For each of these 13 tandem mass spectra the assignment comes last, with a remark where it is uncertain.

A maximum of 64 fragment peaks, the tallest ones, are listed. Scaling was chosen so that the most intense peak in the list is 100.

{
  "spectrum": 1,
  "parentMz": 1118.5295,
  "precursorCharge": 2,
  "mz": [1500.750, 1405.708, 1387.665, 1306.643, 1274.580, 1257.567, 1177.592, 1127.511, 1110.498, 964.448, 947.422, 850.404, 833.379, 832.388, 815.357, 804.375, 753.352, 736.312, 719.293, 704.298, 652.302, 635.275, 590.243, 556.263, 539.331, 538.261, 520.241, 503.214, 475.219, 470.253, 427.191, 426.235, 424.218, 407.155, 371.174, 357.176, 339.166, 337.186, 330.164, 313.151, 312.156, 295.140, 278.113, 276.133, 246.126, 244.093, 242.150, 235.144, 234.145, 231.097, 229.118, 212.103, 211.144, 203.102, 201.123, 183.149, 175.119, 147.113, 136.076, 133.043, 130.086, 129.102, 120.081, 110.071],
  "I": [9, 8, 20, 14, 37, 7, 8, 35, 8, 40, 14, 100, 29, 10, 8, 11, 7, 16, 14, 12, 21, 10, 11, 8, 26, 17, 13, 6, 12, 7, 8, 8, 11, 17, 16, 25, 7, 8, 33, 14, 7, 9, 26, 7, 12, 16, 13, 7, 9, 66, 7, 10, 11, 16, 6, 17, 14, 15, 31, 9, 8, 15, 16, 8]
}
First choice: TEVYNELLFYNPTNNSW[+3.9949]K (confidence 0.90)
Modifications: oxidation to kynurenine on W17
Monoisotopic mass: 2235.0484 Da
Labelled peaks: 850.404 -> y7+ | 231.097 -> b2+ | 964.448 -> y8+ | 1274.580 -> y10+ | 1127.511 -> y9+ | 330.164 -> b3+ | 136.076 -> Imm-Y | 833.379 -> y7-NH3+ | 278.113 -> internal YN | 357.176 -> internal NEL | 652.302 -> y5+ | 1387.665 -> y11+ | 407.155 -> internal YNE | 538.261 -> y4+ | 120.081 -> Imm-F | 736.312 -> b6+ | 203.102 -> a2+ | 244.093 -> internal NE | 147.113 -> y1+ | 129.102 -> y1-H2O+ | 947.422 -> y8-NH3+ | 313.151 -> internal NPT | 719.293 -> b6-NH3+ | 520.241 -> internal YNEL | 704.298 -> internal PTNNSW[+3.9949] | 475.219 -> b4-H2O+ | 590.243 -> b5-NH3+ | 424.218 -> y3+ | 635.275 -> y5-NH3+ | 212.103 -> internal NP | 295.140 -> internal NPT-H2O | 1500.750 -> y12+ | 427.191 -> internal NPTN | 130.086 -> y1-NH3+ | 337.186 -> y2+ | 312.156 -> b3-H2O+ | 339.166 -> internal NEL-H2O | 229.118 -> internal EV | 753.352 -> y6+ | 201.123 -> internal EV-CO

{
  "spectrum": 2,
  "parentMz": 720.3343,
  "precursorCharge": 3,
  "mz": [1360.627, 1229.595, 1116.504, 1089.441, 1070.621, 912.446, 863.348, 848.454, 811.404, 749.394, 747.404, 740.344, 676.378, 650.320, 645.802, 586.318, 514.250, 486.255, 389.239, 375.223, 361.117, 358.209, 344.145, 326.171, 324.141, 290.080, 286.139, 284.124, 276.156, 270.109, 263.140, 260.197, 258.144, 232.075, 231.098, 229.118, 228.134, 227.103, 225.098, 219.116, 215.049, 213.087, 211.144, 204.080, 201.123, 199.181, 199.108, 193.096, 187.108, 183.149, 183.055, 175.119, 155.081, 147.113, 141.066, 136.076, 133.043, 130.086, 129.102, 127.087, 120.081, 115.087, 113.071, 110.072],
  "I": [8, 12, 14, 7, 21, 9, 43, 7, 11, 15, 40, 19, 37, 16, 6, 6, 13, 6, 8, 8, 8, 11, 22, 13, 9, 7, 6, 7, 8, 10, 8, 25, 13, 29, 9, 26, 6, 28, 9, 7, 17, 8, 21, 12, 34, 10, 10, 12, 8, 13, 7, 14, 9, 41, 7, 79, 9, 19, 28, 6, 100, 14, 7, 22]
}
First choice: AC[+57.0215]EVLSHMLSSMC[+57.0215]YIDLK picked at isotope +2 (confidence 0.99)
Modifications: carbamidomethylation on C2 and carbamidomethylation on C13
Monoisotopic mass: 2155.9774 Da
Labelled peaks: 136.076 -> Imm-Y | 147.113 -> y1+ | 232.075 -> b2+ | 129.102 -> y1-H2O+ | 260.197 -> y2+ | 110.072 -> Imm-H | 130.086 -> y1-NH3+ | 740.344 -> y12-H2O++ | 1116.504 -> y9+ | 1229.595 -> y10+ | 204.080 -> a2+ | 811.404 -> y6+ | 133.043 -> Imm-C(cam) | 1360.627 -> y11+ | 375.223 -> y3+ | 361.117 -> b3+

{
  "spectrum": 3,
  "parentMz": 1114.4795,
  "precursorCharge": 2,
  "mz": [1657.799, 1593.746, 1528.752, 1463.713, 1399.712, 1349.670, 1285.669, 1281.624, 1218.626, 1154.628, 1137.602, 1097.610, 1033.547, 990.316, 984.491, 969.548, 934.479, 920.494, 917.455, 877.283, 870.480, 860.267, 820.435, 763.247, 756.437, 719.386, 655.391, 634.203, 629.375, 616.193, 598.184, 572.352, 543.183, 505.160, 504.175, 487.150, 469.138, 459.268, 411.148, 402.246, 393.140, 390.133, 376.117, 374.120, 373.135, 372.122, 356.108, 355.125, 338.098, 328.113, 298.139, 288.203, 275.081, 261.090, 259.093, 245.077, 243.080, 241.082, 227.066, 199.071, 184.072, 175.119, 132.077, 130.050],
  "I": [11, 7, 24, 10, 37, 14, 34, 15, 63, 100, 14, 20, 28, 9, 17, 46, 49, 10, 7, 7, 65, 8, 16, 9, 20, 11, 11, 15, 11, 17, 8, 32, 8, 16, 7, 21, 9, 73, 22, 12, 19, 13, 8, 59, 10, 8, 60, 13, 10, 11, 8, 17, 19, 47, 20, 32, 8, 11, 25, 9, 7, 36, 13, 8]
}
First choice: EDEMEENMGQVNTM[+15.9949]IGNLR picked at isotope +2 (confidence 0.99)
Modifications: oxidation on M14
Monoisotopic mass: 2224.9399 Da
Labelled peaks: 1154.628 -> y11-CH4SO+ | 459.268 -> y4+ | 870.480 -> y8-CH4SO+ | 1218.626 -> y11+ | 356.108 -> b3-H2O+ | 374.120 -> b3+ | 934.479 -> y8+ | 261.090 -> internal EM | 969.548 -> y9-CH4SO+ | 1399.712 -> y13-CH4SO+ | 175.119 -> y1+ | 1285.669 -> y12-CH4SO+ | 572.352 -> y5+ | 245.077 -> b2+ | 1033.547 -> y9+ | 227.066 -> b2-H2O+ | 1528.752 -> y14-CH4SO+ | 487.150 -> b4-H2O+ | 259.093 -> internal EE | 1097.610 -> y10-CH4SO+ | 756.437 -> y7-CH4SO+ | 616.193 -> b5-H2O+ | 288.203 -> y2+ | 820.435 -> y7+ | 505.160 -> b4+ | 634.203 -> b5+ | 1349.670 -> y12+ | 355.125 -> internal EEN-H2O | 390.133 -> internal EME | 402.246 -> y3+ | 655.391 -> y6-CH4SO+ | 719.386 -> y6+ | 1657.799 -> y15-CH4SO+ | 241.082 -> internal EE-H2O | 1463.713 -> y13+ | 373.135 -> internal EEN | 763.247 -> b6+ | 990.316 -> b8-H2O+ | 243.080 -> internal EM-H2O | 372.122 -> internal EME-H2O | 376.117 -> internal DEM | 860.267 -> b7-NH3+ | 504.175 -> internal MEEN | 877.283 -> b7+ | 917.455 -> y8-NH3+

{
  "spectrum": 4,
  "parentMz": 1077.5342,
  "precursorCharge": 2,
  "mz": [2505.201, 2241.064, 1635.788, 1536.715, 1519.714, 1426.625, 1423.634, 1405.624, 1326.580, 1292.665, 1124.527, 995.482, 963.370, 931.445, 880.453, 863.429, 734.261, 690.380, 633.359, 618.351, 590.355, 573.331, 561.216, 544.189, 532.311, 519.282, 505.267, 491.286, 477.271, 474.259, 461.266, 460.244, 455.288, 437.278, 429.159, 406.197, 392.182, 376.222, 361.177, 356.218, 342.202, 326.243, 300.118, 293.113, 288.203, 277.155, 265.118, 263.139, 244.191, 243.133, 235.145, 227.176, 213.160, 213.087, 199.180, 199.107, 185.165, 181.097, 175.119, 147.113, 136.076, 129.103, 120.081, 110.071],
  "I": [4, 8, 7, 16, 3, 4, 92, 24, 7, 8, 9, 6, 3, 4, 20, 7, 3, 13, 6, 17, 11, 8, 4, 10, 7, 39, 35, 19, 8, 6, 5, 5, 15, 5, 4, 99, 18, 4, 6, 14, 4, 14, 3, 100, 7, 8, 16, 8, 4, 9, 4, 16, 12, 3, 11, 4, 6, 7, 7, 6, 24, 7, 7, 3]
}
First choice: YELIVIPSDEDW[+3.9949]GTANSLK (confidence 0.90)
Modifications: oxidation to kynurenine on W12
Monoisotopic mass: 2153.0528 Da
Labelled peaks: 293.113 -> b2+ | 406.197 -> b3+ | 1423.634 -> y13+ | 519.282 -> b4+ | 1405.624 -> y13-H2O+ | 136.076 -> Imm-Y | 880.453 -> y8+ | 491.286 -> a4+ | 618.351 -> b5+ | 265.118 -> a2+ | 227.176 -> internal LI | 1536.715 -> y14+ | 455.288 -> internal ELIV | 356.218 -> internal ELI | 326.243 -> internal LIV | 690.380 -> y7+ | 213.160 -> internal IV | 199.180 -> internal LI-CO | 590.355 -> a5+ | 544.189 -> internal PSDED | 243.133 -> internal EL | 1124.527 -> y10+ | 1635.788 -> y15+ | 863.429 -> y8-NH3+ | 1326.580 -> y12+ | 532.311 -> y5+ | 129.103 -> y1-H2O+ | 995.482 -> y9+ | 185.165 -> internal IV-CO | 147.113 -> y1+ | 633.359 -> y6+ | 429.159 -> internal PSDE | 734.261 -> internal PSDEDW[+3.9949] | 300.118 -> internal PSD

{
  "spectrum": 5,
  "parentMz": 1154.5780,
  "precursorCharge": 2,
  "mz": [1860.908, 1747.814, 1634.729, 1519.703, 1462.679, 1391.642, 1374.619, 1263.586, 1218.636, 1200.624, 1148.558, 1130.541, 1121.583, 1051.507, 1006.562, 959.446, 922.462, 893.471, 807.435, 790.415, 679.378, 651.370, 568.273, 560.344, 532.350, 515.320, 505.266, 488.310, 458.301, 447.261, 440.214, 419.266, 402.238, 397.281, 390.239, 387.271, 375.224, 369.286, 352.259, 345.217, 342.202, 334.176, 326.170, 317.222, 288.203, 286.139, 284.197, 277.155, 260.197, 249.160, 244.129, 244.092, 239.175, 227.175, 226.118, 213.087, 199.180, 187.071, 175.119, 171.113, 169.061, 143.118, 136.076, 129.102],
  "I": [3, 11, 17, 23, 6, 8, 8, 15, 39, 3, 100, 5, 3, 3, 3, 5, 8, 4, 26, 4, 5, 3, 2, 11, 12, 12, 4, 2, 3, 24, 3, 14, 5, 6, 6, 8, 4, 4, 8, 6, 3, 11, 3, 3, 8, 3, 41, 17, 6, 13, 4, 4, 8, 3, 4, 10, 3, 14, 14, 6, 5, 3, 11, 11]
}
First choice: GLIYLLDGAQDPEDQYEVLR picked at isotope +1 (confidence 0.99)
Modifications: none
Monoisotopic mass: 2306.1430 Da
Labelled peaks: 1148.558 -> y9+ | 284.197 -> b3+ | 807.435 -> y6+ | 447.261 -> b4+ | 1519.703 -> y13+ | 277.155 -> internal IY | 1634.729 -> y14+ | 1263.586 -> y10+ | 419.266 -> a4+ | 175.119 -> y1+ | 249.160 -> internal IY-CO | 532.350 -> a5+ | 560.344 -> b5+ | 136.076 -> Imm-Y | 1747.814 -> y15+ | 213.087 -> internal DP | 922.462 -> y7+ | 1391.642 -> y11+ | 288.203 -> y2+ | 1374.619 -> y11-NH3+ | 387.271 -> y3+ | 171.113 -> b2+ | 1462.679 -> y12+ | 390.239 -> internal LIY | 679.378 -> y5+ | 1130.541 -> y9-H2O+ | 244.092 -> internal QD | 505.266 -> internal YLLD | 790.415 -> y6-NH3+ | 143.118 -> a2+ | 227.175 -> internal LI | 199.180 -> internal LI-CO | 286.139 -> internal LDG | 1051.507 -> y8+ | 1860.908 -> y16+ | 342.202 -> internal LLD

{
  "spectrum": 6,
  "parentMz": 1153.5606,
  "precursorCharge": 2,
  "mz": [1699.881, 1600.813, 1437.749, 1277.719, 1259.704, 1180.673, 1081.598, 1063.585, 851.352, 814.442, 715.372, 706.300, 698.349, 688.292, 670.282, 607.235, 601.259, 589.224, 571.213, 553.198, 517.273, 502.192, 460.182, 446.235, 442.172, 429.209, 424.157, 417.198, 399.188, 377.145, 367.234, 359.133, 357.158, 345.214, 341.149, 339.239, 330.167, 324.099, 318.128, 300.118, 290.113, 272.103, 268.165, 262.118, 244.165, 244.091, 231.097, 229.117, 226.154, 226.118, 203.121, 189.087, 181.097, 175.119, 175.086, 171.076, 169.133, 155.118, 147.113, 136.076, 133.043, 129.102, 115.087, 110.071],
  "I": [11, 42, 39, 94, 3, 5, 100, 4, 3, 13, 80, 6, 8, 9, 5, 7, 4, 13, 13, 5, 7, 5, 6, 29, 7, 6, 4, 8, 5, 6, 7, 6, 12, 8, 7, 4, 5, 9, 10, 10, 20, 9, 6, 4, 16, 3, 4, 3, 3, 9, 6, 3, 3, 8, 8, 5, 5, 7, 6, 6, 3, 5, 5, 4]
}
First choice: SW[+15.9949]STEVYC[+57.0215]PVPGLVPTAPSSR (confidence 0.75)
Labelled peaks: 1081.598 -> y11+ | 1277.719 -> y13+ | 715.372 -> y7+ | 1600.813 -> y15+ | 1437.749 -> y14+ | 446.235 -> y4+ | 290.113 -> b2+ | 814.442 -> y8+ | 589.224 -> b5-H2O+ | 357.158 -> internal C[+57.0215]PV | 1699.881 -> y16+ | 300.118 -> internal STE-H2O | 318.128 -> internal STE | 324.099 -> internal YC[+57.0215] | 272.103 -> b2-H2O+ | 688.292 -> b6-H2O+ | 417.198 -> internal STEV | 175.119 -> y1+ | 698.349 -> y7-NH3+ | 367.234 -> internal VPGL | 607.235 -> b5+ | 517.273 -> y5+ | 460.182 -> b4-H2O+ | 377.145 -> b3+ | 359.133 -> b3-H2O+ | 136.076 -> Imm-Y | 429.209 -> y4-NH3+ | 268.165 -> internal PGL | 706.300 -> b6+ | 171.076 -> internal ST-H2O | 1180.673 -> y12+ | 330.167 -> internal TEV | 231.097 -> internal TE | 1063.585 -> y11-H2O+ | 262.118 -> a2+ | 133.043 -> Imm-C(cam) | 189.087 -> internal ST | 851.352 -> b7-H2O+ | 229.117 -> internal EV | 1259.704 -> y13-H2O+

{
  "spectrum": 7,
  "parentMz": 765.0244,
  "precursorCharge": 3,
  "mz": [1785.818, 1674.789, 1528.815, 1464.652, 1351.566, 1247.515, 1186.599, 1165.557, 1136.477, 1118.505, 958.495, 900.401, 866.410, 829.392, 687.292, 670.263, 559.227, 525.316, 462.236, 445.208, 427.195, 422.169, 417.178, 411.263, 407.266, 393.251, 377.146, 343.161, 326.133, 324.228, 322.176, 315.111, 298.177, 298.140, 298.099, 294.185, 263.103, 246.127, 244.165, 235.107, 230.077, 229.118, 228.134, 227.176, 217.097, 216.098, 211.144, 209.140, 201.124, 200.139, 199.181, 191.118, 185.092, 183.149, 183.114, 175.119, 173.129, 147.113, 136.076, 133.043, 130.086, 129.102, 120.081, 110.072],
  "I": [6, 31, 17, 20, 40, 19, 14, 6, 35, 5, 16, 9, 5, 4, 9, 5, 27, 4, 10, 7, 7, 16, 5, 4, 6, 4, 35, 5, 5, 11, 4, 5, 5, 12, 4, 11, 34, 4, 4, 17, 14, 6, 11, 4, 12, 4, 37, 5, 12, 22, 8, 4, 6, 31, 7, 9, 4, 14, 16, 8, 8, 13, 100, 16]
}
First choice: no reliable match

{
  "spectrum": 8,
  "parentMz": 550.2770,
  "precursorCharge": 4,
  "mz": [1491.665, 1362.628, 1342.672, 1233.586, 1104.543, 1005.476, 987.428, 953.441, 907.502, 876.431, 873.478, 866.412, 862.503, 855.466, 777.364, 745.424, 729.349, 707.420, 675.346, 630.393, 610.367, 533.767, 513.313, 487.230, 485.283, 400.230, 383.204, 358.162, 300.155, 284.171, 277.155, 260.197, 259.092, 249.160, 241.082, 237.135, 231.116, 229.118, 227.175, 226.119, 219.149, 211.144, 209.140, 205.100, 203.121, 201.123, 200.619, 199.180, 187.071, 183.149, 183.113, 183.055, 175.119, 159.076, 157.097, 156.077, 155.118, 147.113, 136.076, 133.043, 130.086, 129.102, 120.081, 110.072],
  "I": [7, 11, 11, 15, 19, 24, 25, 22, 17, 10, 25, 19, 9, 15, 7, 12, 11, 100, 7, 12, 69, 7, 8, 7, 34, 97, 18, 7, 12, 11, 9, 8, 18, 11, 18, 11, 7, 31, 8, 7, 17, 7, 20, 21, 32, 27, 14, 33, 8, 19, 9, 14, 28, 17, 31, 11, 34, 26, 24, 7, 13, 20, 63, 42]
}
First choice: RKS[+79.9663]PVEVEVEEEPPIPGAR (confidence 0.75)
Labelled peaks: 707.420 -> y7+ | 400.230 -> y4+ | 610.367 -> y6+ | 175.119 -> y1+ | 1005.476 -> b8+ | 1104.543 -> b9+ | 383.204 -> y4-NH3+ | 907.502 -> b8-H3PO4+ | 1233.586 -> b10+ | 200.619 -> y4++ | 1362.628 -> b11+ | 876.431 -> b7+ | 513.313 -> y5+ | 777.364 -> b6+ | 358.162 -> internal EVE | 1491.665 -> b12+ | 226.119 -> internal PGA

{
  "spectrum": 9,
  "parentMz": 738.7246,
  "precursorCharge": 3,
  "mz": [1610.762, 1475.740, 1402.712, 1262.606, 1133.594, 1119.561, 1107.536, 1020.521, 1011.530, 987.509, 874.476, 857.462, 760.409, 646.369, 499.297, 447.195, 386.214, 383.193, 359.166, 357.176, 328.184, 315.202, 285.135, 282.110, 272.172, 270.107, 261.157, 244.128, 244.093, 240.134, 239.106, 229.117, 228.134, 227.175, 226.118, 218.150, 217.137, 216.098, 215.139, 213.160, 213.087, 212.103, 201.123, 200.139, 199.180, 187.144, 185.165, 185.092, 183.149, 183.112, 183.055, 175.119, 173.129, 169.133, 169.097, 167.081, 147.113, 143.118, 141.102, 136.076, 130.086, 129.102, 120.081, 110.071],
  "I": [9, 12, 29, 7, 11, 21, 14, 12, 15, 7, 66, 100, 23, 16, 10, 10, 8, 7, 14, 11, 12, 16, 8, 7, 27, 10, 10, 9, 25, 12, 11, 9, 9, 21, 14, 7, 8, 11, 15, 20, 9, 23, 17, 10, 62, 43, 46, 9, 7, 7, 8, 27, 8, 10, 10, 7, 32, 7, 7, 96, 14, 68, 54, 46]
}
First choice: VLDQIDKPGDLYPNFINPR (confidence 0.99)
Modifications: none
Monoisotopic mass: 2213.1481 Da
Labelled peaks: 857.462 -> y7+ | 136.076 -> Imm-Y | 120.081 -> Imm-F | 185.165 -> a2+ | 1402.712 -> y12+ | 175.119 -> y1+ | 272.172 -> y2+ | 760.409 -> y6+ | 213.160 -> b2+ | 646.369 -> y5+ | 328.184 -> b3+ | 1020.521 -> y8+ | 357.176 -> internal LDQ | 270.107 -> internal PGD | 499.297 -> y4+ | 386.214 -> y3+ | 383.193 -> internal PGDL

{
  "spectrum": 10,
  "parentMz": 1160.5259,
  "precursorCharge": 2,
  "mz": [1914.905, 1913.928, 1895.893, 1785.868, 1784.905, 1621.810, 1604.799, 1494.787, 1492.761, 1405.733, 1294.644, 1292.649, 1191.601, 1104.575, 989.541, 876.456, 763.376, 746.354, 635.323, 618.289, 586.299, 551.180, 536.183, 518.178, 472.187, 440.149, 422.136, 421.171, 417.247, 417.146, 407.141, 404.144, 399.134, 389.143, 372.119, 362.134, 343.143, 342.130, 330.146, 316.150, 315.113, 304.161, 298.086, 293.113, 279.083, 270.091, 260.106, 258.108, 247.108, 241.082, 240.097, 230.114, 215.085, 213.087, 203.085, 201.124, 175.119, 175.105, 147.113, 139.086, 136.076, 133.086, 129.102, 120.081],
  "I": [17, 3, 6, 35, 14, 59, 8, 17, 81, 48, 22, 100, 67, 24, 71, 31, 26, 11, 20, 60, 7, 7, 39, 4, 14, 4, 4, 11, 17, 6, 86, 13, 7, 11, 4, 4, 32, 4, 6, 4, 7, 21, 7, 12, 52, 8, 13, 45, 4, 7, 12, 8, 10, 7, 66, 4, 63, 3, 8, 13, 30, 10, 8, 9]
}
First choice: MM[+15.9949]QEYESLTSDLLQW[+31.9898]IER (confidence 0.50); or M[+15.9949]MQEYESLTSDLLQW[+31.9898]IER (confidence 0.40)
Labelled peaks for the leading candidate: 1292.649 -> y10+ | 407.141 -> b3+ | 1492.761 -> y12+ | 989.541 -> y7+ | 1191.601 -> y9+ | 175.119 -> y1+ | 618.289 -> y4-NH3+ | 1621.810 -> y13+ | 279.083 -> b2+ | 1405.733 -> y11+ | 258.108 -> internal QE | 536.183 -> b4+ | 343.143 -> b3-CH4SO+ | 876.456 -> y6+ | 136.076 -> Imm-Y | 763.376 -> y5+ | 1104.575 -> y8+ | 304.161 -> y2+ | 635.323 -> y4+ | 417.247 -> y3+ | 472.187 -> b4-CH4SO+ | 293.113 -> internal EY | 240.097 -> internal QE-H2O | 746.354 -> y5-NH3+ | 421.171 -> internal QEY | 215.085 -> b2-CH4SO+ | 230.114 -> internal QE-CO | 1604.799 -> y13-NH3+ | 1895.893 -> y15-H2O+ | 201.124 -> internal SL | 316.150 -> internal SDL | 518.178 -> b4-H2O+ | 1913.928 -> y15+

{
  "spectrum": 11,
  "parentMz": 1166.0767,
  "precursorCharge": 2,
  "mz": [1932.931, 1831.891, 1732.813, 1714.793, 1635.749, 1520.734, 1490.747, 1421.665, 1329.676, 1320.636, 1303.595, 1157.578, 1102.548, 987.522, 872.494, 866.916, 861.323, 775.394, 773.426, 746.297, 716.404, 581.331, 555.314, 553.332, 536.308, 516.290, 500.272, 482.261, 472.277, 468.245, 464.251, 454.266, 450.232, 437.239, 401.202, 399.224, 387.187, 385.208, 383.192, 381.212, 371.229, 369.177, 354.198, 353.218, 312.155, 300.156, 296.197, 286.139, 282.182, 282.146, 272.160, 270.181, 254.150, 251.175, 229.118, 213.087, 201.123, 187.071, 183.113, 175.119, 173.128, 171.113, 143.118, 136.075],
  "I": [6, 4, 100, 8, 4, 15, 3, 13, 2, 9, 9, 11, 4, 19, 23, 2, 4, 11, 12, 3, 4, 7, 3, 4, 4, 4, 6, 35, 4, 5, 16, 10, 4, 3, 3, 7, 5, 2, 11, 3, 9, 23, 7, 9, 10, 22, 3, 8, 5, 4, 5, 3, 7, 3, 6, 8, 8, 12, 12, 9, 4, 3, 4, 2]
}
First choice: EGIVTVPDVTW[+31.9898]DDVGSLNQVR (confidence 0.90)
Modifications: dioxidation on W11
Monoisotopic mass: 2330.1390 Da
Labelled peaks: 1732.813 -> y15+ | 482.261 -> b5-H2O+ | 872.494 -> y8+ | 300.156 -> b3+ | 987.522 -> y9+ | 1520.734 -> y13+ | 1421.665 -> y12+ | 183.113 -> internal VT-H2O | 773.426 -> y7+ | 187.071 -> b2+ | 312.155 -> internal VPD | 371.229 -> a4+ | 1303.595 -> y11-NH3+ | 175.119 -> y1+ | 213.087 -> internal PD | 1714.793 -> y15-H2O+ | 201.123 -> internal VT | 399.224 -> b4+ | 581.331 -> b6-H2O+ | 500.272 -> b5+ | 1932.931 -> y17+ | 272.160 -> a3+ | 1102.548 -> y10+ | 516.290 -> y4+ | 1831.891 -> y16+ | 472.277 -> a5+ | 282.146 -> b3-H2O+ | 716.404 -> y6+ | 143.118 -> internal GI-CO | 1635.749 -> y14+ | 173.128 -> internal VT-CO | 171.113 -> internal GI | 270.181 -> internal GIV | 381.212 -> b4-H2O+ | 746.297 -> internal PDVTW[+31.9898]D | 866.916 -> y15++

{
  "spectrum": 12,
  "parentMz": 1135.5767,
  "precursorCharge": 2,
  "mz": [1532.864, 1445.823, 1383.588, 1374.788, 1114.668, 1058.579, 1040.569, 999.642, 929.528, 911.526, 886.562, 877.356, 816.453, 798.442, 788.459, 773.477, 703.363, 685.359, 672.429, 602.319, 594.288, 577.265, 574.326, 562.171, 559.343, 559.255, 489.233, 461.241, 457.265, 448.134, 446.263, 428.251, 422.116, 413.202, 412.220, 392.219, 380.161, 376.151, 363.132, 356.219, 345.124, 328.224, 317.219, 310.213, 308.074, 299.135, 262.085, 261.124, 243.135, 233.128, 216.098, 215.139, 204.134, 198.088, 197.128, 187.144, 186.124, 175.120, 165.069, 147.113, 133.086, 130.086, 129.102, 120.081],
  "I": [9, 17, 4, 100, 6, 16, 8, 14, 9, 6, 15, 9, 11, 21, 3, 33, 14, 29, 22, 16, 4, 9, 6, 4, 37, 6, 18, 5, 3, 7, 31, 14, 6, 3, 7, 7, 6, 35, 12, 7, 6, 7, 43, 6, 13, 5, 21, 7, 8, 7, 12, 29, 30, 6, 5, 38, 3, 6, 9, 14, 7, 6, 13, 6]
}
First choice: TLTNM[+15.9949]C[+57.0215]SAPYDLLTLLELGK picked at isotope +1 (confidence 0.99)
Modifications: oxidation on M5 and carbamidomethylation on C6
Monoisotopic mass: 2268.1382 Da
Labelled peaks: 1374.788 -> y12+ | 317.219 -> y3+ | 187.144 -> a2+ | 559.343 -> y5+ | 376.151 -> internal PYD | 773.477 -> y7+ | 446.263 -> y4+ | 204.134 -> y2+ | 215.139 -> b2+ | 672.429 -> y6+ | 262.085 -> internal NM[+15.9949] | 489.233 -> internal PYDL | 1445.823 -> y13+ | 602.319 -> internal PYDLL | 886.562 -> y8+ | 703.363 -> internal PYDLLT | 428.251 -> y4-H2O+ | 999.642 -> y9+ | 147.113 -> y1+ | 129.102 -> y1-H2O+ | 308.074 -> internal M[+15.9949]C[+57.0215] | 363.132 -> internal TNM[+15.9949] | 216.098 -> internal TN | 577.265 -> b5+ | 877.356 -> b8-H2O+ | 1532.864 -> y14+ | 243.135 -> internal LE | 233.128 -> internal PY-CO | 412.220 -> b4-H2O+ | 356.219 -> internal LLE | 261.124 -> internal PY | 328.224 -> internal LLT | 422.116 -> internal NM[+15.9949]C[+57.0215] | 310.213 -> internal LLT-H2O | 198.088 -> internal TN-H2O | 345.124 -> internal TNM[+15.9949]-H2O | 1114.668 -> y10+ | 559.255 -> b5-H2O+ | 130.086 -> y1-NH3+ | 197.128 -> b2-H2O+ | 1383.588 -> b12+ | 186.124 -> y2-H2O+ | 457.265 -> internal TLLE | 413.202 -> b4-NH3+

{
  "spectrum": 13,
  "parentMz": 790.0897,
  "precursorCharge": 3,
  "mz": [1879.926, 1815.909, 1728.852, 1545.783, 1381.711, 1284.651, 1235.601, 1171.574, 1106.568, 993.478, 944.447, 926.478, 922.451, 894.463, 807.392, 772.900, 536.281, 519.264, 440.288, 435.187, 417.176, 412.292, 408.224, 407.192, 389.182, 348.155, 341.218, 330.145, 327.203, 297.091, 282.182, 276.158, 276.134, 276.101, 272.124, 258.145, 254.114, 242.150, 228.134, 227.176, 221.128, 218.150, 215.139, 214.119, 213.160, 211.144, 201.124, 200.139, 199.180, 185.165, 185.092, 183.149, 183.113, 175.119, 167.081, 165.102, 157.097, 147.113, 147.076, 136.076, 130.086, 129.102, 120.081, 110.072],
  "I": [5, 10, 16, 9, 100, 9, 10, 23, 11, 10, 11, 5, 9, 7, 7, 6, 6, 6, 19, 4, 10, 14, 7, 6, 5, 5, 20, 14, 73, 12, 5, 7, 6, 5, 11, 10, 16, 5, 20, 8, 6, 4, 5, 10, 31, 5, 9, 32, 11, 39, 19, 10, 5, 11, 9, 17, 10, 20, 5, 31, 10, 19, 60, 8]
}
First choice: LVNLISPSYPLGGLHW[+31.9898]EAIEK (confidence 0.85)
Modifications: dioxidation on W16
Monoisotopic mass: 2367.2474 Da
Labelled peaks: 1381.711 -> y12+ | 327.203 -> b3+ | 185.165 -> a2+ | 200.139 -> internal NL-CO | 136.076 -> Imm-Y | 213.160 -> b2+ | 1171.574 -> y10+ | 228.134 -> internal NL | 147.113 -> y1+ | 341.218 -> internal NLI | 185.092 -> internal SP | 440.288 -> b4+ | 129.102 -> y1-H2O+ | 1728.852 -> y15+ | 254.114 -> internal SPS-H2O | 330.145 -> internal PSY-H2O | 412.292 -> a4+ | 199.180 -> internal LI-CO | 944.447 -> y7+ | 272.124 -> internal SPS | 214.119 -> internal VN | 157.097 -> internal SP-CO | 183.149 -> internal PL-CO | 130.086 -> y1-NH3+ | 258.145 -> y2-H2O+ | 201.124 -> internal IS | 167.081 -> internal SP-H2O | 1284.651 -> y11+ | 110.072 -> Imm-H | 227.176 -> internal LI | 807.392 -> y6+ | 276.158 -> y2+ | 348.155 -> internal PSY | 183.113 -> internal IS-H2O | 211.144 -> internal PL | 435.187 -> internal SPSY

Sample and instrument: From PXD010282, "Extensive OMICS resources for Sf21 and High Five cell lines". Organisms in this study: Spodoptera frugiperda and Trichoplusia ni. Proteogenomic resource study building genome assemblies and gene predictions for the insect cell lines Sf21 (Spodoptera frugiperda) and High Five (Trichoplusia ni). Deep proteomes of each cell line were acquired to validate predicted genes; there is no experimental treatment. The digesting enzyme was trypsin. Fragment m/z values are singly charged equivalents where a charge could be assigned, and as recorded otherwise.